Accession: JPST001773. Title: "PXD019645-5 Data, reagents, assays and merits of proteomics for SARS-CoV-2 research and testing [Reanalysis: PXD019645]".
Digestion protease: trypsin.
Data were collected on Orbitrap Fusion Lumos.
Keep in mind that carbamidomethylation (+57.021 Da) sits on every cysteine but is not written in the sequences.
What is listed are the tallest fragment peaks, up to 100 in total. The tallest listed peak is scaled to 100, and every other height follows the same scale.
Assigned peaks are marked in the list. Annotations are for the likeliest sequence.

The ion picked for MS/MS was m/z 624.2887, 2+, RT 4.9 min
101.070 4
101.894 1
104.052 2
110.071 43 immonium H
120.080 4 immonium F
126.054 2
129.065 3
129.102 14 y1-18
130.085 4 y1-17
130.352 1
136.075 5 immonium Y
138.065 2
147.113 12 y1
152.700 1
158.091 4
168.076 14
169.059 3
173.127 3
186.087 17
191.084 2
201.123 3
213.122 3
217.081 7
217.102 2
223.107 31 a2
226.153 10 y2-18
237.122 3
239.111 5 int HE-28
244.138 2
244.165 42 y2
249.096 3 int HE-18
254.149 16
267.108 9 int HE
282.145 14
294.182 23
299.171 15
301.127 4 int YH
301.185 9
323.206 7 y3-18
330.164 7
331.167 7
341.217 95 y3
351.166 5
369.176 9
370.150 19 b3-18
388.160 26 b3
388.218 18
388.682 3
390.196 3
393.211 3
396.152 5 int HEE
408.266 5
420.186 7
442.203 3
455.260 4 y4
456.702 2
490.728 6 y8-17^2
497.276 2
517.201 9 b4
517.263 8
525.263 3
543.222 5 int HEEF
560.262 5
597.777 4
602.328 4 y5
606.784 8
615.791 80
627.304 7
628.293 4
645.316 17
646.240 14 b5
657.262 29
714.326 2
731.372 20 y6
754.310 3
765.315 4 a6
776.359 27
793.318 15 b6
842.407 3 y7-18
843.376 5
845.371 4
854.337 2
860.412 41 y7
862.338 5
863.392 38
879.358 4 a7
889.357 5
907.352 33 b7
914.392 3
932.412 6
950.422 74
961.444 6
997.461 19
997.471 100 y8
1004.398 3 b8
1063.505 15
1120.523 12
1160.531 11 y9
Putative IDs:
1. SYHEEFNPPK (confidence 0.99)
Chemical formula: C57H78N14O18
Backbone bonds with an ion: 9 of 9
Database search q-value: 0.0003
Precursor neutral mass: 1246.563 Da
Residues the ladder does not order: none
Likely interfering peptide: QGISSMQESGPK [z=2] - 186.09: b2, 299.17: b3, 301.19: y3, 388.22: y4, 517.26: y5, 645.32: y6, 776.36: y7, 863.39: y8, 950.42: y9, 1063.51: y10, 1120.52: y11